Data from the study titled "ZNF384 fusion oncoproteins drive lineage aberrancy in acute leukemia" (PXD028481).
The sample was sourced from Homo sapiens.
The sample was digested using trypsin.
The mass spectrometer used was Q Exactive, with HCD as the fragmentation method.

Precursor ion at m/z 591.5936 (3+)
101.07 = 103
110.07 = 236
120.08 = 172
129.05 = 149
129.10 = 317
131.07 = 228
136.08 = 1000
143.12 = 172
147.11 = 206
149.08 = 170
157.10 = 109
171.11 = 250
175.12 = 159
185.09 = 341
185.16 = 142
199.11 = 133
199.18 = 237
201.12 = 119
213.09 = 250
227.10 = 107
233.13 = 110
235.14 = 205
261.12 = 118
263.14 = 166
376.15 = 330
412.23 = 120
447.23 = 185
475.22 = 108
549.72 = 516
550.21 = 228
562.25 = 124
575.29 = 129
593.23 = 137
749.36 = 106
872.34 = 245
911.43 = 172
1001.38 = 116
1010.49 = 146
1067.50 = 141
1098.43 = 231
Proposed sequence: DPYVLSPEDDDDHQK
Assignment confidence: 99%
Elemental formula: C75H109N19O31 | Theoretical neutral mass: 1771.7537 Da | Precursor mass error: +3.0 ppm | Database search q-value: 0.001 | Specificity: one end was not made by the enzyme | Order taken from the database: D1-P2, H13-Q14
Fragment ions: imm. Q 101.07, imm. H 110.07, y1-H2O 129.10, imm. Y 136.08, y1 147.11, a2 185.09, internal-PE-CO 199.11, internal-LS 201.12, b2 213.09, internal-PE 227.10, internal-PY-CO 233.13, internal-YV-CO 235.14, internal-PY 261.12, internal-YV 263.14, b3 376.15, y3 412.23, b4 475.22, y9 2+ 549.72, y10 2+ 593.23, y7 872.34, y8 1001.38, y9 1098.43